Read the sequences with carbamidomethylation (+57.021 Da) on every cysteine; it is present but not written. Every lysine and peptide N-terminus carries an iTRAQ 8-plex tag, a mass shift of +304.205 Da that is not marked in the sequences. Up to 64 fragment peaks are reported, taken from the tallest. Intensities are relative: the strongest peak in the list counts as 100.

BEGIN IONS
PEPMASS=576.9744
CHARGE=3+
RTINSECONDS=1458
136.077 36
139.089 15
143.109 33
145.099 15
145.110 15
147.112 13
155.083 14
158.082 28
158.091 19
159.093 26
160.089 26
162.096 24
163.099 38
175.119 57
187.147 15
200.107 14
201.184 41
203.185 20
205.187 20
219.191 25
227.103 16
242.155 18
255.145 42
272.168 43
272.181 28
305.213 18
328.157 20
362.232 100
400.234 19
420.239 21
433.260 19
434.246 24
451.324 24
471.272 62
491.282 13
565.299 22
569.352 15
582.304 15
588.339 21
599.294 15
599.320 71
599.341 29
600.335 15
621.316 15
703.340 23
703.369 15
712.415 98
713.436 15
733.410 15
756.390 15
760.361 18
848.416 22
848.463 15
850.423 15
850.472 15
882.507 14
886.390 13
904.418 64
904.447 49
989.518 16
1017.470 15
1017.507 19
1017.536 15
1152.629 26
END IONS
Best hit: GPEDGSGLLQAQPR
How sure: firm
Modified residues: only the fixed ones | Elemental formula: C66[13C]7H121N22[15N]O25 | Error: -5.5 ppm | Matched intensity: 41% | Backbone bonds with an ion: 11 of 13 | Order not fixed by the main ion series: P2-E3, G5-S6
Fragment ions:
362.23 b_1
712.42 y_6
599.32 y_5
904.42 b_7
471.27 y_4
175.12 y_1
272.17 y_2
255.15 y_2-NH3
588.34 b_3
158.09 y_1-NH3
1017.51 b_8
400.23 y_3
305.21 intact tag
989.52 a_8
582.30 y_5-NH3
703.37 b_4
882.51 y_8

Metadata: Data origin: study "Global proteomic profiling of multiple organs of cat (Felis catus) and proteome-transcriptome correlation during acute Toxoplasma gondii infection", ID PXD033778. The sample was prepared from Felis catus. Conditions of this sample: time: 7 days post-infection. Cleavage enzyme: trypsin. Spectrometer: TripleTOF 5600.